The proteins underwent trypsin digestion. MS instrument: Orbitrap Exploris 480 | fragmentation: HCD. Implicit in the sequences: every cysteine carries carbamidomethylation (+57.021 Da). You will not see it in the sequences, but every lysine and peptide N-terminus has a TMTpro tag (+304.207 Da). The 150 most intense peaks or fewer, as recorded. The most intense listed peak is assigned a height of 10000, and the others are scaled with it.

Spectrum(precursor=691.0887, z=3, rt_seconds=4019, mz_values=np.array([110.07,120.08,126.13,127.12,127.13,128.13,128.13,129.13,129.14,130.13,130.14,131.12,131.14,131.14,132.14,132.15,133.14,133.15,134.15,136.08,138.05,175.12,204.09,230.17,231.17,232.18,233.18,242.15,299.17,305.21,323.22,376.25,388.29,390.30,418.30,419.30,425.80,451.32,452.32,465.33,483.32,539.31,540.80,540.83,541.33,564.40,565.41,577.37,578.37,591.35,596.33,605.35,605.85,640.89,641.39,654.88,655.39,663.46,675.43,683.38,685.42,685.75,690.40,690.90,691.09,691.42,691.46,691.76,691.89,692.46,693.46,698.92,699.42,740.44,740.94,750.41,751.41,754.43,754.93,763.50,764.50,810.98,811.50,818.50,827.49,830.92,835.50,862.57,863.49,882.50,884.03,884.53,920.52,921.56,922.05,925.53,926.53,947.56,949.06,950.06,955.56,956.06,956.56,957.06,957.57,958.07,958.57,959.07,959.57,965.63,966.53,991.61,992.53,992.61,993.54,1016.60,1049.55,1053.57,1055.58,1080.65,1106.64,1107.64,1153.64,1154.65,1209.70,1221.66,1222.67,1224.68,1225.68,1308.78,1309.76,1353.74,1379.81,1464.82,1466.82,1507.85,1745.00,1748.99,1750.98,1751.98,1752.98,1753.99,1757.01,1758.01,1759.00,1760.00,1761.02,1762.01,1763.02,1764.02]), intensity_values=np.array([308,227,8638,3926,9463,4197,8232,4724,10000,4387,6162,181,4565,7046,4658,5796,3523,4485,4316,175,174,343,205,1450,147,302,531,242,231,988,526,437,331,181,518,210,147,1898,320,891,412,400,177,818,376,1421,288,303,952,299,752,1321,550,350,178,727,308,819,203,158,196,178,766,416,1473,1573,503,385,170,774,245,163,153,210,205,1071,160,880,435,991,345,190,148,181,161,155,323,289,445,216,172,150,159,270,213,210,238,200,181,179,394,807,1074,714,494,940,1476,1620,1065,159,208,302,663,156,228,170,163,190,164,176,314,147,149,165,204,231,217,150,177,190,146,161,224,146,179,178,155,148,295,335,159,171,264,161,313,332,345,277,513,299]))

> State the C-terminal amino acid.
K, that is, lysine.

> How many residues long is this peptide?
A total of 10 residues.

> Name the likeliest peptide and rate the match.
LKDDEVAQLK
Confidence: 0.99

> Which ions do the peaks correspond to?
reporter ion = 126.13; reporter ion = 127.12; reporter ion = 127.13; reporter ion = 128.13; reporter ion = 128.13; reporter ion = 129.13; reporter ion = 129.14; reporter ion = 130.13; reporter ion = 130.14; reporter ion = 131.14; reporter ion = 131.14; reporter ion = 132.14; reporter ion = 132.15; reporter ion = 133.14; reporter ion = 133.15; reporter ion = 134.15; internal VAQ = 299.17; tag ion = 305.21; a1 = 390.30; b1 = 418.30; b1 iso1 = 419.30; b2(2+) = 425.80; y1 = 451.32; y1 iso1 = 452.32; b3(2+) = 483.32; b4(2+) = 540.83; b4(2+) iso1 = 541.33; y2 = 564.40; y2 iso1 = 565.41; b5(2+) = 605.35; b5(2+) iso1 = 605.85; b6(2+) = 654.88; b6(2+) iso1 = 655.39; y3-NH3 = 675.43; parent-NH3(3+) = 685.42; parent-NH3(3+) iso1 = 685.75; parent(3+) = 691.09; parent(3+) iso1 = 691.42; parent(3+) iso2 = 691.76; b8(2+) = 754.43; b8(2+) iso1 = 754.93; y4 = 763.50; y4 iso1 = 764.50; b9(2+) = 810.98; y9(2+) = 827.49; y5 = 862.57; b3 = 965.63; y6 = 991.61; y6 iso1 = 992.61; b4 = 1080.65; y7 = 1106.64; y7 iso1 = 1107.64; b5 = 1209.70; y8 = 1221.66; y8 iso1 = 1222.67; b7 = 1379.81; b8 = 1507.85

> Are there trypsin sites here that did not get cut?
Yes, 1; the enzyme did not cut after K2.

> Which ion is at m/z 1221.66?
Peak at m/z 1221.66, assigned y8: the last 8 residues (DDEVAQLK), charge 1+.

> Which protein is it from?
L-lactate dehydrogenase B chain (LDHB, P07195), residues 309 to 318.